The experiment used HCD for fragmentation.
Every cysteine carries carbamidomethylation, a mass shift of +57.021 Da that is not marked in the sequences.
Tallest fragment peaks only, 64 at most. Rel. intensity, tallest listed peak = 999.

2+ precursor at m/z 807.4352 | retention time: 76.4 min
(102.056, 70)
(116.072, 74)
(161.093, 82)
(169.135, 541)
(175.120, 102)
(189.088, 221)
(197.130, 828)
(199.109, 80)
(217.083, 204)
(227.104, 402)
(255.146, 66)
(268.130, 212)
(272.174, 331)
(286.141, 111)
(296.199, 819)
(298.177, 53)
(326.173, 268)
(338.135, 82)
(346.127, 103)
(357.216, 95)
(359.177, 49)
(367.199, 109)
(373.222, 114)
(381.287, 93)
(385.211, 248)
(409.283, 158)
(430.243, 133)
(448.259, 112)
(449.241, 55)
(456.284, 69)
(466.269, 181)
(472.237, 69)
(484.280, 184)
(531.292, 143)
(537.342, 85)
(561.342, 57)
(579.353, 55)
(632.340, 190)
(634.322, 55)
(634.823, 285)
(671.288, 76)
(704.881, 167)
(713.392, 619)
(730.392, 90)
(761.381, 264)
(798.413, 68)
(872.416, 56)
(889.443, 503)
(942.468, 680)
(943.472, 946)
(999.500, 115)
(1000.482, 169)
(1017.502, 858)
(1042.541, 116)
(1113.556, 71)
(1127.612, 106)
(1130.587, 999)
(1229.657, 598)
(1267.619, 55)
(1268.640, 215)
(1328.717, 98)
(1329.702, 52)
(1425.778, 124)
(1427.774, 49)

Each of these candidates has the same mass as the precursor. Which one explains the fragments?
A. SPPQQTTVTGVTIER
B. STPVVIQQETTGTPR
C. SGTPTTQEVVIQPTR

B - STPVVIQQETTGTPR.

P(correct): 0.99
Labelled peaks: 102.056 imm E, 161.093 a2, 169.135 internal PV-CO, 175.120 y1, 189.088 b2, 197.130 internal PV, 199.109 internal TP, 255.146 y2-NH3, 268.130 b3-H2O, 272.174 y2, 286.141 b3, 296.199 internal PVV, 298.177 internal TPV, 357.216 a4, 367.199 b4-H2O, 373.222 y3, 385.211 b4, 409.283 internal PVVI, 430.243 y4, 456.284 a5, 466.269 b5-H2O, 484.280 b5, 531.292 y5, 537.342 internal PVVIQ, 579.353 b6-H2O, 632.340 y6, 704.881 y13-NH3^2, 713.392 y13^2, 761.381 y7, 872.416 y8-NH3, 889.443 y8, 999.500 y9-H2O, 1000.482 y9-NH3, 1017.502 y9, 1113.556 y10-NH3, 1130.587 y10, 1229.657 y11, 1328.717 y12, 1425.778 y13